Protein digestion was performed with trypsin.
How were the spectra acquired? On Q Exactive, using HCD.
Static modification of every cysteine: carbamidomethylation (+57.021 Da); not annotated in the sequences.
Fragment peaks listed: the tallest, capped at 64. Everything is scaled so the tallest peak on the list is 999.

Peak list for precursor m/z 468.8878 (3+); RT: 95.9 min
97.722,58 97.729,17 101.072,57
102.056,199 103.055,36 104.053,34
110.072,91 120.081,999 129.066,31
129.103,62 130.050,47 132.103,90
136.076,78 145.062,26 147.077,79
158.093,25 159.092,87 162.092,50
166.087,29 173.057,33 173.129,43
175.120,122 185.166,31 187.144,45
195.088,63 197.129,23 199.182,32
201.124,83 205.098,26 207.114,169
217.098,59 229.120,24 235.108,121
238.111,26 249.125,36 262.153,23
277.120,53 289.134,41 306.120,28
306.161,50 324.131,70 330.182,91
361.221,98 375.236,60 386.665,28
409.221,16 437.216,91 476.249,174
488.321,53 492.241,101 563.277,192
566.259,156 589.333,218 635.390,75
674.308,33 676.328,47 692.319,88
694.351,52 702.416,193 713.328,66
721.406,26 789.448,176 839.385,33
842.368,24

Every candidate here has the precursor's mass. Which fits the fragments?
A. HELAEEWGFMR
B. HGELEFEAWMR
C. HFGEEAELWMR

Option: B; peptide: HGELEFEAWMR.

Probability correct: 99%
Matched peaks: 175.12 y1 | 306.16 y2 | 492.24 y3 | 563.28 y4 | 692.32 y5 | 839.39 y6 | 195.09 b2 | 324.13 b3 | 437.22 b4 | 566.26 b5 | 713.33 b6 | 842.37 b7 | 158.09 y1-NH3 | 289.13 y2-NH3 | 238.11 y3-NH3^2 | 674.31 y5-H2O | 306.12 b3-H2O | 409.22 a4 | 249.13 int. EF-CO | 277.12 int. EF | 102.06 imm. E | 104.05 imm. M | 110.07 imm. H | 120.08 imm. F | 159.09 imm. W